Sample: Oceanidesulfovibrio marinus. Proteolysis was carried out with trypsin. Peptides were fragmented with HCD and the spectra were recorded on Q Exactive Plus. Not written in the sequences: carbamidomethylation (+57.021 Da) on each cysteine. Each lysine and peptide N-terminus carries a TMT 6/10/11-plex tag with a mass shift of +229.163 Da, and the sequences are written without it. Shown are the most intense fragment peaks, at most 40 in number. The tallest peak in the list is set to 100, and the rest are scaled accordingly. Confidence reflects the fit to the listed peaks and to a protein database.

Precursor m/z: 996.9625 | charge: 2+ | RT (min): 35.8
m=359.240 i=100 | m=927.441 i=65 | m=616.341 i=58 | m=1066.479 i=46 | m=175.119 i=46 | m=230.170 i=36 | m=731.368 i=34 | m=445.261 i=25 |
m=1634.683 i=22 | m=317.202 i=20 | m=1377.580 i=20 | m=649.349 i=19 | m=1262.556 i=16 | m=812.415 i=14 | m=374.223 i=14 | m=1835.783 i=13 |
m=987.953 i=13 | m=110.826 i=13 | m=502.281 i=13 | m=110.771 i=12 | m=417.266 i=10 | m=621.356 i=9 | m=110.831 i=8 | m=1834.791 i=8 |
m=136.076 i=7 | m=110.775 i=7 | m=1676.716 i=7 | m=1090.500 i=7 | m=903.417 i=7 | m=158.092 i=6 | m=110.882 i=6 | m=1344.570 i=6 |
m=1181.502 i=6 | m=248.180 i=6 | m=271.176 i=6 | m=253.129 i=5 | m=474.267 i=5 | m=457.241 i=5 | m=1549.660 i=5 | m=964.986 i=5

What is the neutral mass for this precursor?
1991.910 Da, the result of (m/z minus 1.00728) times 2.

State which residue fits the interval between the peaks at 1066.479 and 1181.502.
With a residue mass of 115.027, aspartate (D) matches the gap of 115.023.

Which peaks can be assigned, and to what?
136.076: immonium Y; 158.092: y1-NH3; 175.119: y1; 230.170: cleaved tag; 271.176: y2-NH3; 317.202: b1; 359.240: y3; 374.223: b2; 417.266: a3; 445.261: b3; 457.241: y4-NH3; 474.267: y4; 502.281: b4; 616.341: y6; 621.356: a5; 649.349: b5; 731.368: y7; 812.415: b6; 903.417: y9; 927.441: b7; 987.953: parent-H2O++; 1066.479: y10; 1090.500: b8; 1181.502: y11; 1262.556: b10; 1344.570: y12; 1377.580: b11; 1634.683: b14; 1676.716: y16

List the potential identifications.
SGAGFYDYGDDAADALR
Reliability: very strong

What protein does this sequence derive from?
3-hydroxyacyl-CoA dehydrogenase family protein (E8L03_13150, A0ABX6NGQ7), residues 280 to 296.

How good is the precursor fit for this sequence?
+2.0 ppm, based on a calculated m/z of 996.9605.